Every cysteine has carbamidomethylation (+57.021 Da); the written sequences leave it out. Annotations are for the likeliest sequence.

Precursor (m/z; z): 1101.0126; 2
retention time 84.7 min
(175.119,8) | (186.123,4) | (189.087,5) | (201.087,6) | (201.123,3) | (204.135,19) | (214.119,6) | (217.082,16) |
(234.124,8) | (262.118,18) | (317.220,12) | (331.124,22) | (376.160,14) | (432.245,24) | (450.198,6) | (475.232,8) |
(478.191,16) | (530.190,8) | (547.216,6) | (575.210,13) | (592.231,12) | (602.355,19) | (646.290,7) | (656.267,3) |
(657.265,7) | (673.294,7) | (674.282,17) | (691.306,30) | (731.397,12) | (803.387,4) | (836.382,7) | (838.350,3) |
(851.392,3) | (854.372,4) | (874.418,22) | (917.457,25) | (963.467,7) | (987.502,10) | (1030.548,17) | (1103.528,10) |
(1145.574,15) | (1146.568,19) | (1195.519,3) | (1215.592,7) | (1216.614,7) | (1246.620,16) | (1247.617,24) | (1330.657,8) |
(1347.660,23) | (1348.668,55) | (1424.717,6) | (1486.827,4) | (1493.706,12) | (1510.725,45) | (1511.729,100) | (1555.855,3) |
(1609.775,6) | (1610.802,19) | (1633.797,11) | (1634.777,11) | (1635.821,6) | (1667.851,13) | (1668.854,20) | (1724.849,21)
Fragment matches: [(1510.73, "y14"), (691.31, "b6"), (917.46, "y9"), (432.25, "y4"), (1247.62, "y12 isotope"), (1347.66, "y13"), (331.12, "b3"), (204.14, "y2"), (602.36, "y6"), (1146.57, "y11 isotope"), (262.12, "int. NF"), (674.28, "b6-NH3"), (1030.55, "y10"), (1246.62, "y12"), (478.19, "b4"), (217.08, "b2"), (1145.57, "y11"), (376.16, "int. NFN"), (575.21, "b5-NH3"), (731.40, "y7"), (592.23, "b5"), (317.22, "y3"), (1493.71, "y14-NH3"), (475.23, "int. NFNV"), (234.12, "int. NF-CO"), (1330.66, "y13-NH3"), (673.29, "b6-H2O"), (450.20, "a4"), (214.12, "int. NV"), (1609.78, "y15"), (189.09, "a2"), (854.37, "b7"), (186.12, "y2-H2O")]
Potential peptides:
* SENFNVYTTDLGEEGIDLGK (99%)
Calculated mass: 2200.0172 Da | Error: -3.0 ppm | Share of listed intensity explained: 56% | Measured neutral mass: 2200.011 Da | Order taken from the database: S1-E2, G12-E13, G15-I16, G19-K20

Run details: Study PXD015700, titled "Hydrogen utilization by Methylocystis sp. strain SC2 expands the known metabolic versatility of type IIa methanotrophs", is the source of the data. Species sampled: Methylocystis hydrogenophila. Protein cleavage by trypsin. Acquisition instrument: Q Exactive.